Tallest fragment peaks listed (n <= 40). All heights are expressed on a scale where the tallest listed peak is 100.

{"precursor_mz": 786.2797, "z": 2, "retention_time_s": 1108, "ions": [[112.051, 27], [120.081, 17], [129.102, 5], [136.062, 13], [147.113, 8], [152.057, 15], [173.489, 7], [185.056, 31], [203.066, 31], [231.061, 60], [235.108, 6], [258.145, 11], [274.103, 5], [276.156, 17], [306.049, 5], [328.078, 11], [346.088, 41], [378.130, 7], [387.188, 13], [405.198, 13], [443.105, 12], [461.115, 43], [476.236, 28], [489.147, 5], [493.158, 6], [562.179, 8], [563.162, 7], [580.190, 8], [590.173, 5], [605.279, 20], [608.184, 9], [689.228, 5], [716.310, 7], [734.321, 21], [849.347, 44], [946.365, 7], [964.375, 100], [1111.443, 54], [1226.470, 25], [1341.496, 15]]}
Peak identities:
Imm-F	120.081
y1-H2O	129.102
y1	147.113
a2	203.066
b2	231.061
y2-H2O	258.145
y2	276.156
b3-H2O	328.078
b3	346.088
int(DDF)	378.130
y3-H2O	387.188
y3	405.198
b4-H2O	443.105
b4	461.115
y4	476.236
int(DDEE)	489.147
int(DDDF)	493.158
a5	580.190
b5-H2O	590.173
y5	605.279
b5	608.184
y6-H2O	716.310
y6	734.321
y7	849.347
y8-H2O	946.365
y8	964.375
y9	1111.443
y10	1226.470
y11	1341.496
Best hit: DDDDFDDEEAEEK (confidence 99%)
Elemental formula: C62H86N14O34
Calculated monoisotopic mass: 1570.5431 Da
Precursor mass error: +1.1 ppm
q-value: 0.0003
From protein: Nucleophosmin (NPM1, P06748)
Species: Homo sapiens
Measured neutral mass: 1570.545 Da
Order taken from the database: none

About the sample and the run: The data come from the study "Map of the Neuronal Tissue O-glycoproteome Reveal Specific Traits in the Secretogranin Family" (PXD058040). Species sampled: Homo sapiens. The sample: strain: SH-SY5Y; material: conditioned culture medium (secretome); genotype: wild type; medium: serum-free RPMI. Digested with trypsin. Setup: Orbitrap Fusion, HCD.